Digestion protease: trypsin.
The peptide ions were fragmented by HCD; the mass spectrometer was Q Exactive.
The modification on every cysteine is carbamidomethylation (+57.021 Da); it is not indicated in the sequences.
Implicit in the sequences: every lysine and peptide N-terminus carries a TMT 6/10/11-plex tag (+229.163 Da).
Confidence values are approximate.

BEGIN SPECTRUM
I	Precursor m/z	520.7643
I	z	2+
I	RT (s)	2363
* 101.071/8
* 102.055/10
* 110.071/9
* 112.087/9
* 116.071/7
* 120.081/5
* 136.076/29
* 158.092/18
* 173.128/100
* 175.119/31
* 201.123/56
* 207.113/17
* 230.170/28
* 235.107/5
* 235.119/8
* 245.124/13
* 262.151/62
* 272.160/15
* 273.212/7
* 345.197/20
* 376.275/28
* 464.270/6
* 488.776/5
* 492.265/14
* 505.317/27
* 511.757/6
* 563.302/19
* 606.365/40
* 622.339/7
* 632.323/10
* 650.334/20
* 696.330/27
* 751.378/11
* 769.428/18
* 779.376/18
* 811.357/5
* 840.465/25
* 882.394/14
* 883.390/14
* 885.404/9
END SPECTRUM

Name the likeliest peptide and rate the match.
DFASESR (firm, 99%)

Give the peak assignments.
102.055 [E immonium] | 112.087 [R-NH3 immonium] | 120.081 [F immonium] | 158.092 [y1-NH3] | 175.119 [y1] | 230.170 [whole tag] | 245.124 [y2-NH3] | 262.151 [y2] | 345.197 [b1] | 464.270 [a2] | 492.265 [b2] | 511.757 [precursor-H2O(2+)] | 563.302 [b3] | 622.339 [a4] | 632.323 [b4-H2O] | 650.334 [b4] | 696.330 [y6] | 751.378 [a5] | 779.376 [b5]

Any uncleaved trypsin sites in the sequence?
No, none.

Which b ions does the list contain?
b1, b2, b3, b4 and b5.

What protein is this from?
Heat shock protein 75 kDa, mitochondrial (Trap1, Q9CQN1), residues 265 to 271.

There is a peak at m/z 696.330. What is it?
m/z 696.330 is y6: the last 6 residues (FASESR), charge 1+.